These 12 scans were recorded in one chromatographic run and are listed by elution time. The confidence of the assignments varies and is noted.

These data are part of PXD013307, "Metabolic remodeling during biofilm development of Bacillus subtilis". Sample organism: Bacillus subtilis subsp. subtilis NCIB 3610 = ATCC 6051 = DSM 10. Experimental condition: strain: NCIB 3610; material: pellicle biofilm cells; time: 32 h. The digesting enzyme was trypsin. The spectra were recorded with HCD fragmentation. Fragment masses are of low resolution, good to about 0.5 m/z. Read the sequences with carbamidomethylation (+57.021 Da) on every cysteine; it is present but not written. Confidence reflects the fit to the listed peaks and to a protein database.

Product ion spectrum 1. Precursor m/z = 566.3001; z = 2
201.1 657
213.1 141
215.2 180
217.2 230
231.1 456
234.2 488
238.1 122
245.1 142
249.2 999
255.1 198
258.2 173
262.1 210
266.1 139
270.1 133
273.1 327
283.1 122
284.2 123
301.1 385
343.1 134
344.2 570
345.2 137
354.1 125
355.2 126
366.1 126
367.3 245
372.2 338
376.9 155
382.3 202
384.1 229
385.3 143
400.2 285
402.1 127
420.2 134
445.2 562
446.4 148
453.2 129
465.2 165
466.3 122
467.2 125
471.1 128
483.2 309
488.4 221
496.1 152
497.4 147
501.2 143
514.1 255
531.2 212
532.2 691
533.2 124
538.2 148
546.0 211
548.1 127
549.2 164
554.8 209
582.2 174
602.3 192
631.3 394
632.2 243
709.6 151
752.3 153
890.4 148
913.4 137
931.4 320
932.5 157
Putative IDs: {"TVGSGVVST[-18.0106]ITE": "35%", "TVGSGVVSTIT[-18.0106]E": "25%", "TVGSGVVS[-18.0106]TITE": "15%", "TVGSGVVSTITE[-18.0106]": "15%"}
Assignments for the leading candidate:
249.2 → y2
532.2 → y5
201.1 → b2
344.2 → y3-H2O
445.2 → y4
231.1 → y2-H2O
631.3 → y6
931.4 → y10
483.2 → b6-H2O
384.1 → b5-H2O
582.2 → b7-H2O
258.2 → b3
932.5 → y10 M+1
752.3 → b9-H2O
446.4 → y4 M+1
501.2 → b6
345.2 → b4
402.1 → b5
533.2 → y5 M+1

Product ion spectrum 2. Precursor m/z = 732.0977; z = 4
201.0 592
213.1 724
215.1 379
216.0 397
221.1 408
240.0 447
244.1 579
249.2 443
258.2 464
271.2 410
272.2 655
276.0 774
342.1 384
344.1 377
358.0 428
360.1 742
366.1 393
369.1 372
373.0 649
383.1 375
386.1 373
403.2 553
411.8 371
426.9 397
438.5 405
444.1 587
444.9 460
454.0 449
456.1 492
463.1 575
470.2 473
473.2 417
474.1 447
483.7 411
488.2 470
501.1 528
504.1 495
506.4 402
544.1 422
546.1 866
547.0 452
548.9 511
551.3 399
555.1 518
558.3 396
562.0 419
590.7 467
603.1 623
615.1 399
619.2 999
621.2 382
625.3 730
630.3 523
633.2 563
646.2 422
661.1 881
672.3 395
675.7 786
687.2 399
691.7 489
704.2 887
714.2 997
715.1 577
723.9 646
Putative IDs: none found

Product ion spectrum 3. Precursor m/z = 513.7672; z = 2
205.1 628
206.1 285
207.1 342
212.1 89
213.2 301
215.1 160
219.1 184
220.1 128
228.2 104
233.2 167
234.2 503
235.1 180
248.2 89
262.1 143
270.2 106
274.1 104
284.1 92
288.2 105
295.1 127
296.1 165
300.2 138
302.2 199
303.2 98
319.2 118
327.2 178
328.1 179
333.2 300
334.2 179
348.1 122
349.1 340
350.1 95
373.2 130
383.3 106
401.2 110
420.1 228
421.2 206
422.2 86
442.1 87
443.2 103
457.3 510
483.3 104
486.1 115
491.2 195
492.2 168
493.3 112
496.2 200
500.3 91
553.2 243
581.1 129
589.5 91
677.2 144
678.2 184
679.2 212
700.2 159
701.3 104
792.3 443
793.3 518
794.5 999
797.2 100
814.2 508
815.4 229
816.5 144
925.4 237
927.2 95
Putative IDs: {"VINFGFN[+0.9840]SK": "98%"}
Backbone bonds with an ion: 6 of 8
Assignments:
793.3 → b7
814.2 → y7
234.2 → y2
349.1 → y3
213.2 → b2
553.2 → y5
815.4 → y7 M+1
496.2 → y4
327.2 → b3
700.2 → y6
350.1 → y3 M+1

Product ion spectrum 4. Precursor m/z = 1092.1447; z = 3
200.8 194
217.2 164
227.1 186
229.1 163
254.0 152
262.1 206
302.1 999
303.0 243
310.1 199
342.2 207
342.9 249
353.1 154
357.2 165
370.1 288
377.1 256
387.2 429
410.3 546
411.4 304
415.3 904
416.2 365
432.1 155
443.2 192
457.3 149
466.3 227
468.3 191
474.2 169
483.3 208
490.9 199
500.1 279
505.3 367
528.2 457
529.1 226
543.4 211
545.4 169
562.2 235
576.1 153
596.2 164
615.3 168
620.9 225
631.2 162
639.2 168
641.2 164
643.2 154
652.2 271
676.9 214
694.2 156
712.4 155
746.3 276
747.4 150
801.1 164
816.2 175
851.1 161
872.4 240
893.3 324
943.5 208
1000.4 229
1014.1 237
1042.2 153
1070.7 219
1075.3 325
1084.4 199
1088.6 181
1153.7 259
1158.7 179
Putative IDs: {"DADLLISECNFYADQDGTSAGHM[+15.9949]NSLEAGR picked at isotope +1": "90%"}
Backbone bonds with an ion: 8 of 29
Assignments:
302.1 → b3
415.3 → b4
528.2 → b5
893.3 → y8
746.3 → y7
545.4 → y5
615.3 → y6-NH3
641.2 → b6
432.1 → y4
747.4 → y7 M+1

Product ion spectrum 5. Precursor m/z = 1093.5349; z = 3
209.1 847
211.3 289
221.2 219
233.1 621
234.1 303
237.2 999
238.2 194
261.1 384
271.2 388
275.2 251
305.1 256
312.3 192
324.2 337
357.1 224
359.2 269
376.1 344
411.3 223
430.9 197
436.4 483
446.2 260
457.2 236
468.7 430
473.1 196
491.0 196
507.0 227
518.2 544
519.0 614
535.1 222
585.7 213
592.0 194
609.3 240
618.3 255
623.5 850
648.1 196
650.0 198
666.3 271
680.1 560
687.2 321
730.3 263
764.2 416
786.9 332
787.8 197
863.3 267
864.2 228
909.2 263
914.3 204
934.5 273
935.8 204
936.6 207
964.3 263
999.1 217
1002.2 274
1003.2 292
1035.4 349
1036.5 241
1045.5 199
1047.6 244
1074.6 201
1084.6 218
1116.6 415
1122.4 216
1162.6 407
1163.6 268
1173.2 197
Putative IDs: {"HVSM[+15.9949]ELGGHAPLIVDEDADIDLAVEQAMASK picked at isotope +1": "99%"}
Backbone bonds with an ion: 15 of 30
Assignments:
237.2 → b2
623.5 → b12(2+)
209.1 → a2
680.1 → b13(2+)
518.2 → b10(2+)
436.4 → y4
764.2 → y7
1162.6 → y11
1035.4 → b10
324.2 → b3
786.9 → b15(2+)
1002.2 → b19(2+)
934.5 → y9
1163.6 → y11 M+1
909.2 → b17(2+)
964.3 → b9
305.1 → y3
618.3 → y6-NH3
1047.6 → y10
1036.5 → b10 M+1

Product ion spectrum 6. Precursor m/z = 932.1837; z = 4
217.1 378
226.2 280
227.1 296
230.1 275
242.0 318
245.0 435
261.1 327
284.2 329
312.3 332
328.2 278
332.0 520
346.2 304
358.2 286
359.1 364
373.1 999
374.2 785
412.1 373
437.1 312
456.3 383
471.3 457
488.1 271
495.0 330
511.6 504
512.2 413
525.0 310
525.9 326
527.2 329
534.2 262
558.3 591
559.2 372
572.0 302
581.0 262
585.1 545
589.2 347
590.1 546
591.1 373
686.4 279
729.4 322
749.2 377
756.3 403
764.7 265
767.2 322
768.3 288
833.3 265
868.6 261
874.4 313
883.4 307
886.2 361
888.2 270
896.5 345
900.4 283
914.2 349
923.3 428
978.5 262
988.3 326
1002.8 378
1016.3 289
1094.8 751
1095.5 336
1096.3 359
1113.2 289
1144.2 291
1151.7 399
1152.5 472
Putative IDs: {"FGENM[+15.9949]DGPWQMINPSPDVQLHVIDVSSEPDPEK picked at isotope +2": "80%", "FGENMDGPWQM[+15.9949]INPSPDVQLHVIDVSSEPDPEK picked at isotope +2": "5%", "none of these": "15%"}
Assignments for the leading candidate:
373.1 → y3
1094.8 → y20(2+)
585.1 → y5
1151.7 → y21(2+)
1002.8 → y18(2+)
896.5 → y16(2+)
767.2 → b7
1016.3 → b18(2+)
358.2 → y6(2+)
900.4 → b16-H2O(2+)
488.1 → y4
888.2 → y8 or y16-NH3(2+)

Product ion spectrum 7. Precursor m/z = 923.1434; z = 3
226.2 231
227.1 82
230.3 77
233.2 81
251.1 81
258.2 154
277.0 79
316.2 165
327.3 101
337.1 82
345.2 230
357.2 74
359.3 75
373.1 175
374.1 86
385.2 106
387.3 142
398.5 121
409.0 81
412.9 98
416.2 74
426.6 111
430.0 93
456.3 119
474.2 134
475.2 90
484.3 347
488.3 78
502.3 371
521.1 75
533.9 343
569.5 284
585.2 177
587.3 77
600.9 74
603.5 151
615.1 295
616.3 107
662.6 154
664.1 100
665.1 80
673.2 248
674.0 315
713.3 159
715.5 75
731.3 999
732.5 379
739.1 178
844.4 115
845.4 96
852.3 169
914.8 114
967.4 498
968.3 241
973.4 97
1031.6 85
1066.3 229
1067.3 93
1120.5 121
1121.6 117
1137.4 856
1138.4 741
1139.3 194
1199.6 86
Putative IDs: {"HGVDTNDIDVAWVPGAFEIPFAAK[+70.0419]K": "60%", "HGVDTNDIDVAWVPGAFEIPFAAKK[+70.0419]": "30%"}
Assignments for the leading candidate:
731.3 → y6
1137.4 → b11
1138.4 → b11 M+1
967.4 → b9
484.3 → b9(2+)
533.9 → b10(2+)
569.5 → b11(2+)
673.2 → y12(2+)
968.3 → b9 M+1
345.2 → y2
1066.3 → b10
739.1 → b7
852.3 → b8
713.3 → y6-H2O
1120.5 → y9
844.4 → y7
426.6 → b8(2+)
973.4 → y8
409.0 → b4
587.3 → y10-H2O(2+)
715.5 → y19(3+)
600.9 → y16(3+)
416.2 → y3

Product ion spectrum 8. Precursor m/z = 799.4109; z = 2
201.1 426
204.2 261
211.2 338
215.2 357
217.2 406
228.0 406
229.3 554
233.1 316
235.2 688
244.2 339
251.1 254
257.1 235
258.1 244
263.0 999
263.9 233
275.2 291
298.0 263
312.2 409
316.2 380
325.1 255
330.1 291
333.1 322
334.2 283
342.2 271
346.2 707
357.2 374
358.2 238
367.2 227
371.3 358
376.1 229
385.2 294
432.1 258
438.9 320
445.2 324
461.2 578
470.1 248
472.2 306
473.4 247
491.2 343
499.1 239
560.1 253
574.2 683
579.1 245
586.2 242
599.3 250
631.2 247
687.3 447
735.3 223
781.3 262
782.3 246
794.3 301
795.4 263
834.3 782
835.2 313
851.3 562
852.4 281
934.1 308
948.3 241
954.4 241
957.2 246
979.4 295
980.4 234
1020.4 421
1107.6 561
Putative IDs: {"FDLDSSVFLLDAAGK": "99%"}
Backbone bonds with an ion: 11 of 14
Specificity: one end was not made by the enzyme
Assignments:
263.0 → b2
834.3 → y8
346.2 → y4
235.2 → a2
574.2 → y6
461.2 → y5
1107.6 → y11
687.3 → y7
1020.4 → y10
491.2 → b4
835.2 → y8 M+1
275.2 → y3
204.2 → y2
560.1 → b5-H2O
258.1 → y3-NH3
257.1 → y3-H2O
376.1 → b3

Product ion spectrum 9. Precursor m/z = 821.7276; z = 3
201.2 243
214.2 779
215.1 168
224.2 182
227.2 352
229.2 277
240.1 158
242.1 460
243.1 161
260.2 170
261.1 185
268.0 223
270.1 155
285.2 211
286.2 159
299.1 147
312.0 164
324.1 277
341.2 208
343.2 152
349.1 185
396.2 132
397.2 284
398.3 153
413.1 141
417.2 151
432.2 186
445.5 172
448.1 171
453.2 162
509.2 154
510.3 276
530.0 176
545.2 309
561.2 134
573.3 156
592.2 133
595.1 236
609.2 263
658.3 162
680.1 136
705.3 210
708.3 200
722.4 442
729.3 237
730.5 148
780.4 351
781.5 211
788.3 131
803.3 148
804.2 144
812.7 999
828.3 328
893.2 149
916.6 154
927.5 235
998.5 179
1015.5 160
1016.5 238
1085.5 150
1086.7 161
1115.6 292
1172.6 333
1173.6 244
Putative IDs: {"DINFTGAPEISFNYLGQFESGR picked at isotope +1": "65%", "none of these": "35%"}
Assignments:
214.2 → y2-H2O
780.4 → y7
229.2 → b2
201.2 → a2
595.1 → y5
927.5 → b9-H2O or y17-H2O(2+)
781.5 → y7 M+1
705.3 → y6-H2O
448.1 → y4
573.3 → b11(2+) or b5-H2O
343.2 → b3

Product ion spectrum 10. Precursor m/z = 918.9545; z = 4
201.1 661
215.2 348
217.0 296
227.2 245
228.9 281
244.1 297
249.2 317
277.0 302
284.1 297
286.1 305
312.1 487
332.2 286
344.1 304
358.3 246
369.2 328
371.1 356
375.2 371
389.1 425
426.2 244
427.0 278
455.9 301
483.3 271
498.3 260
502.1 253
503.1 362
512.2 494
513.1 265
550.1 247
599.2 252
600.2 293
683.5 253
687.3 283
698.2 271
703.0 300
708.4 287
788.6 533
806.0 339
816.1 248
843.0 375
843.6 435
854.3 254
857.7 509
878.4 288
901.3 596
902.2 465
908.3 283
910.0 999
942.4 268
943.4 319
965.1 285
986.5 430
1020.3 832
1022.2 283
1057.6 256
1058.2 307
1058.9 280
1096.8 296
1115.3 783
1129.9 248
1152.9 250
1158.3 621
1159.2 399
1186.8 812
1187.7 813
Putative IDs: {"ISEGDLTETIEINSKDELGVLSESFNHMAHSLR picked at isotope +1": "90%", "ISEGDLTETIEIN[+0.9840]SKDELGVLSESFNHMAHSLR": "10%"}
Backbone bonds with an ion: 9 of 32
Assignments for the leading candidate:
201.1 → b2
512.2 → y4
843.0 → y15(2+)
375.2 → y3
943.4 → y25(3+)
600.2 → y16(3+) or y10(2+)
708.4 → y12(2+) or b13(2+)
698.2 → b7-H2O
483.3 → y8(2+)
1057.6 → y28(3+)
502.1 → b5
816.1 → b15(2+)
426.2 → y7(2+)

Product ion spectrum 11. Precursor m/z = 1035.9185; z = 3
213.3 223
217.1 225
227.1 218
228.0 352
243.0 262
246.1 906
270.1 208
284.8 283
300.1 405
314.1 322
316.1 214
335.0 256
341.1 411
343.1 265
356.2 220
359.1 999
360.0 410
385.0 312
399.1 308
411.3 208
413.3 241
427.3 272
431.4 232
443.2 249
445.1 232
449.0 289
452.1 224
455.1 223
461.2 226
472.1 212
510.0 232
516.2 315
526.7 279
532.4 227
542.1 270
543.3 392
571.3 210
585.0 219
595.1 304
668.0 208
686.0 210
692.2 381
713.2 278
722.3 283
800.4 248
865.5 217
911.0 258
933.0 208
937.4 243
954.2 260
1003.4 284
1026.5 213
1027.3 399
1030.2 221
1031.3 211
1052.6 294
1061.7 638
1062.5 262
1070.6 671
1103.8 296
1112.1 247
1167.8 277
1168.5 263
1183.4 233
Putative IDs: {"MNIIQGNLVGTGLKIGIVVGRFNDFITSK picked at isotope +1": "80%", "none of these": "20%"}
Assignments:
359.1 → b3
246.1 → b2
1061.7 → y20(2+)
341.1 → b3-H2O
228.0 → b2-H2O
595.1 → y5
1167.8 → y22(2+)
954.2 → y17(2+) or y27(3+)
335.0 → y3
217.1 → y2-NH3
455.1 → b4-NH3
472.1 → b4

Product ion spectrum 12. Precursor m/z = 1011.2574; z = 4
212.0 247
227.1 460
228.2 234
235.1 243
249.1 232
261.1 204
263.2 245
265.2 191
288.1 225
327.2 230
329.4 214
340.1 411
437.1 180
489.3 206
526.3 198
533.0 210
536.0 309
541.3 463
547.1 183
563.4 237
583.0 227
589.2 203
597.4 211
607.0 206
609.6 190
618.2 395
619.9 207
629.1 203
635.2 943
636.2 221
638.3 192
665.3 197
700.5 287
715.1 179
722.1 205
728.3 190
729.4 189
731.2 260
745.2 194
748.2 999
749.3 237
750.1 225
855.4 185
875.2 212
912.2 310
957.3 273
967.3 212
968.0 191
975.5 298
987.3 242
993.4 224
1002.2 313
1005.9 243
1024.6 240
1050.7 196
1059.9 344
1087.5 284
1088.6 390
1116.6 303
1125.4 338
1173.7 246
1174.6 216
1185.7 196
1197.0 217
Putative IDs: unassigned